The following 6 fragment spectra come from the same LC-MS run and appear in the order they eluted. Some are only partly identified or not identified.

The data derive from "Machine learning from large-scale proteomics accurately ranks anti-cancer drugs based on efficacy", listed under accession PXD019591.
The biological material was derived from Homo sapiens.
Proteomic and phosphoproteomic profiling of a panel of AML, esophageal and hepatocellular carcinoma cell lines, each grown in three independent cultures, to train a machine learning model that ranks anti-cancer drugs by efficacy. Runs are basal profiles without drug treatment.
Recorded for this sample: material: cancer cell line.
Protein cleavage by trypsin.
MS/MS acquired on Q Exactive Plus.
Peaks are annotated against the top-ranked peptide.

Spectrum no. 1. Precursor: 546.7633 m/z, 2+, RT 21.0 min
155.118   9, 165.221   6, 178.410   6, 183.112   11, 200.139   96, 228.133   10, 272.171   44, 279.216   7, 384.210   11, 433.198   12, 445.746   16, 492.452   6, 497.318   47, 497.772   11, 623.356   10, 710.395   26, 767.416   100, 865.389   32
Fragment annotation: y2 = 272.17, y7 = 865.39, y7++ = 433.20, b2 = 228.13, y7-H3PO4 = 767.42, y7-H3PO4++ = 384.21, a2 = 200.14, p-H3PO4++ = 497.77
Proposed peptide: VQS[Phospho]LAQNPR
Chance of being right: 30%

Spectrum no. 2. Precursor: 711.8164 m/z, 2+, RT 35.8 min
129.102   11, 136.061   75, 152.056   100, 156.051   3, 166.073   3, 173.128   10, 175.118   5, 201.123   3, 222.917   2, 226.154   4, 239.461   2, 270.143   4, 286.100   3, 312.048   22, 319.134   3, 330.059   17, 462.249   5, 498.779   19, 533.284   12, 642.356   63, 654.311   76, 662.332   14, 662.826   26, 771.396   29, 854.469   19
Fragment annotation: no ion series assigned
Proposed peptide: unidentified

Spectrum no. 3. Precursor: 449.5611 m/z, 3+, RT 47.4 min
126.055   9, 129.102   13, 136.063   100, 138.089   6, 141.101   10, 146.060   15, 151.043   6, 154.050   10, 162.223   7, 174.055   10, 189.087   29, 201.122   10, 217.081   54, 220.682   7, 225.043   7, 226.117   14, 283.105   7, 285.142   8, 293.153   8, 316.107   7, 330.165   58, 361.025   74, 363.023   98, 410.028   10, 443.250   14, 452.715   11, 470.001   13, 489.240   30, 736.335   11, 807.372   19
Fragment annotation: no ion series assigned
Proposed peptide: not identified

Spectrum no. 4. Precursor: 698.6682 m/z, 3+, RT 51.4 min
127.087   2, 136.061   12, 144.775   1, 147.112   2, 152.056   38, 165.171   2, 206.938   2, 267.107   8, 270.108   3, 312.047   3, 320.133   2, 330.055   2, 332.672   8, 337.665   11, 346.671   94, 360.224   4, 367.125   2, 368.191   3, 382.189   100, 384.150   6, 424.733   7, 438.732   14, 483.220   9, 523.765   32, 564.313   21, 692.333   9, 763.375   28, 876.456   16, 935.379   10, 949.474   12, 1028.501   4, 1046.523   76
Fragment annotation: no ion series assigned
Proposed peptide: no peptide assigned

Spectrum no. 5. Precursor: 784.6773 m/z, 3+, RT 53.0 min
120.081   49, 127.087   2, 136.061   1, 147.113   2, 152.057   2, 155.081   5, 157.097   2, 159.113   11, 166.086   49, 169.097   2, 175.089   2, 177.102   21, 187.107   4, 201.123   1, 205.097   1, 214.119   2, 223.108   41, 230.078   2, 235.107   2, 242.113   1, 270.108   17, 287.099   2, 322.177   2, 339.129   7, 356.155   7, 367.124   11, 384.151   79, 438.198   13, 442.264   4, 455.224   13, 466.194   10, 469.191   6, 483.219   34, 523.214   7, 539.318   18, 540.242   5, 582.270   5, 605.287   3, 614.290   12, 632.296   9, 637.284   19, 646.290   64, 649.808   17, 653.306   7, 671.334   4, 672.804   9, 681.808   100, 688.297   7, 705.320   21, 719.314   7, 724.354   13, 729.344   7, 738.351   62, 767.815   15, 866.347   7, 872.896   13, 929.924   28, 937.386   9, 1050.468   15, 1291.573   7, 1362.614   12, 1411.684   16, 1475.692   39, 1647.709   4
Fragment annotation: no ion series assigned
Proposed peptide: no reliable match

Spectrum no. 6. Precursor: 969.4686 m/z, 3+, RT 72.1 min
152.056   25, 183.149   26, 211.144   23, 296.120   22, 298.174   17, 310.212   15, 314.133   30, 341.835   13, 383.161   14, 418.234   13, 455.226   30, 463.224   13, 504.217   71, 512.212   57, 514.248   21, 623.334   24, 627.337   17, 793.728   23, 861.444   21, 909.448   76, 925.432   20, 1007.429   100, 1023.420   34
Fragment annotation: no ion series assigned
Proposed peptide: no reliable match